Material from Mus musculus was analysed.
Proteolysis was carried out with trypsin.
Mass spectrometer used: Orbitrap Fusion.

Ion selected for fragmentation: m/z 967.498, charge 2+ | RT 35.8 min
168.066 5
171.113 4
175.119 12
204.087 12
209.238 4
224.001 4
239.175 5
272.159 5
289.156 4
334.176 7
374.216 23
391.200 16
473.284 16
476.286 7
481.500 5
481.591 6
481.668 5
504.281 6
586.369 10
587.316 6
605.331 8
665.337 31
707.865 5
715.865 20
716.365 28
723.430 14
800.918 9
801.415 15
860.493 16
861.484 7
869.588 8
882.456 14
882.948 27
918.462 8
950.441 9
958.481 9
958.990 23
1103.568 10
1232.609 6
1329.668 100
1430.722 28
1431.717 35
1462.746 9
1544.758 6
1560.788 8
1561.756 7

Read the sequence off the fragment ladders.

Charge 2+ and m/z 967.498 put the neutral mass of the precursor at 1932.981 Da.

Reading the y ions from the C-terminus, with water plus a proton (19.018) as the start:
y1 175.119: +156.101 = R
y3 374.216: +199.097 = a mass that would fit A + Q
y4 473.284: +99.068 = V
y5 586.369: +113.085 = L/I
y6 723.430: +137.061 = H
y7 860.493: +137.063 = H
y9 1103.568: +243.075 = a mass that would fit D + Q, or E + N
y10 1232.609: +129.041 = E
y11 1329.668: +97.059 = P
y12 1430.722: +101.054 = T
From the final y ion to the full peptide (MH+): 503.27 = an unresolved gap

Series: b; read from: N-terminus; start: a proton (1.007):
b2 171.113: +170.106 = a mass that would fit A + V, or G + L/I
b3 334.176: +163.063 = Y
b4 391.200: +57.024 = G
b5 504.281: +113.081 = L/I
b6 605.331: +101.050 = T
b 1560.788: +955.457 = an unresolved gap
From the final b ion to the whole peptide (MH+ minus water): 355.19 = an unresolved gap

Together the steps give {170.106}YGLTPE{243.075}HHLV{199.097}R, with each open stretch written as its mass. L is written for L/I.

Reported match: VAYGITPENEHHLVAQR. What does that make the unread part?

170.106 = VA (calculated 170.106)
243.075 = NE (calculated 243.086)
199.097 = AQ (calculated 199.096)
Total: 1932.981 Da calculated, 1932.981 Da from the precursor.

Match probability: 99%
Peak annotations: 1329.67 -> y11+, 1431.72 -> y12+ M+1, 665.34 -> y11++, 716.37 -> y12++ M+1, 1430.72 -> y12+, 882.95 -> y15++ M+1, 374.22 -> y3+, 958.99 -> parent-NH3++, 715.87 -> y12++, 860.49 -> y7+, 391.20 -> b4+, 473.28 -> y4+, 801.42 -> y14++ M+1, 723.43 -> y6+, 882.46 -> y15++, 175.12 -> y1+, 1103.57 -> y9+, 586.37 -> y5+, 800.92 -> y14++, 958.48 -> parent-H2O++, 1560.79 -> b14+, 605.33 -> b6+, 861.48 -> y7+ M+1, 476.29 -> a5+, 334.18 -> b3+, 587.32 -> b6-H2O+, 1232.61 -> y10+, 504.28 -> b5+, 272.16 -> internal GIT, 171.11 -> b2+